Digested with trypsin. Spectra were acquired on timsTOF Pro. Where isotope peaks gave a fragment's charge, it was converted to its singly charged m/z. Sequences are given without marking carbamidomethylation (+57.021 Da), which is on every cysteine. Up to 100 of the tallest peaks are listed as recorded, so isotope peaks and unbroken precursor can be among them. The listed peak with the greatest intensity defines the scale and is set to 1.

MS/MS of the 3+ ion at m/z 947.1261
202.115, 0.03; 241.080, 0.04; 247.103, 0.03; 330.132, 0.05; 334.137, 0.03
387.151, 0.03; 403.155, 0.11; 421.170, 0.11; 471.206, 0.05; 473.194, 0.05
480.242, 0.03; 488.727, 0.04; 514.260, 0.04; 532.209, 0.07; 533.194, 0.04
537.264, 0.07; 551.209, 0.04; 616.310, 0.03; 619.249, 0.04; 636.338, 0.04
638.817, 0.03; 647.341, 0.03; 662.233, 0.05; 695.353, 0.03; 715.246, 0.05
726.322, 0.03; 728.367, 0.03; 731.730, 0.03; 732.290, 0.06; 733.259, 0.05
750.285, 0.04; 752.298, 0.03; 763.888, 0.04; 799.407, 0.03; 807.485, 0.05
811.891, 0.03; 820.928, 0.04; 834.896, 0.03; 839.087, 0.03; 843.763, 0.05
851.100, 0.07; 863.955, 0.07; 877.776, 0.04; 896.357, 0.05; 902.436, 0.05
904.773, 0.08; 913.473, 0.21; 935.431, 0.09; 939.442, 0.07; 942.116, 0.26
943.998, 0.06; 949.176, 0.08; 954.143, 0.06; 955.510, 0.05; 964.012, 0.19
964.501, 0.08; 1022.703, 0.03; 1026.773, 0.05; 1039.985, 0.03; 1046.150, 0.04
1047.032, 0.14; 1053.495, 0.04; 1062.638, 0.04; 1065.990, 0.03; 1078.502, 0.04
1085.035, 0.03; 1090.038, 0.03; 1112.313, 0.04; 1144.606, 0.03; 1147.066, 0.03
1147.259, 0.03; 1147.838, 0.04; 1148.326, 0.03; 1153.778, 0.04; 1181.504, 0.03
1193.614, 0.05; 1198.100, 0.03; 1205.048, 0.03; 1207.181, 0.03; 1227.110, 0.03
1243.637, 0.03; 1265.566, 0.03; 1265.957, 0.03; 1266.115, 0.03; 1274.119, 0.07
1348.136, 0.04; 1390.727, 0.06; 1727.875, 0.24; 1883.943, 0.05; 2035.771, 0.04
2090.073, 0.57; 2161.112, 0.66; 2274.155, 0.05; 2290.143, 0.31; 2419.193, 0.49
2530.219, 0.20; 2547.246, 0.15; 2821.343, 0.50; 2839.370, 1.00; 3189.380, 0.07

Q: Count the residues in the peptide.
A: The peptide has 25 residues.

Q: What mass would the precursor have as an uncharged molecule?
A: (m/z − 1.00728) × 3 = 2838.356 Da.

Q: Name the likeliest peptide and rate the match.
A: EYQEEAYTVSLHPSGHYIVVGFADK
Conf.: 99%
Could also be: nothing close

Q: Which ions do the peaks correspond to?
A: 334.137 is int FAD, 387.151 is int QEE, 403.155 is b3-H2O, 421.170 is b3, 480.242 is y4, 532.209 is b4-H2O, 533.194 is b4-NH3, 537.264 is y5, 636.338 is y6, 662.233 is b5-NH3, 695.353 is y13++, 732.290 is b6-H2O, 733.259 is b6-NH3, 750.285 is b6, 763.888 is y14++, 863.955 is y16++, 913.473 is y17++, 955.510 is y18-NH3++, 964.012 is y18++, 1274.119 is y23++, 2090.073 is y19, 2161.112 is y20, 2290.143 is y21, 2419.193 is y22, 2530.219 is y23-NH3, 2547.246 is y23

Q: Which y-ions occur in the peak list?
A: y4, y5, y6, y13, y14, y16, y17, y18, y19, y20, y21, y22 and y23.

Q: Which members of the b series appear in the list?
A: b3 and b6.

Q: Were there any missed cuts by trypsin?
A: Zero.

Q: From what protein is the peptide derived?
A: Cilia- and flagella-associated protein 57 (Cfap57, Q9D180), residues 427 to 451.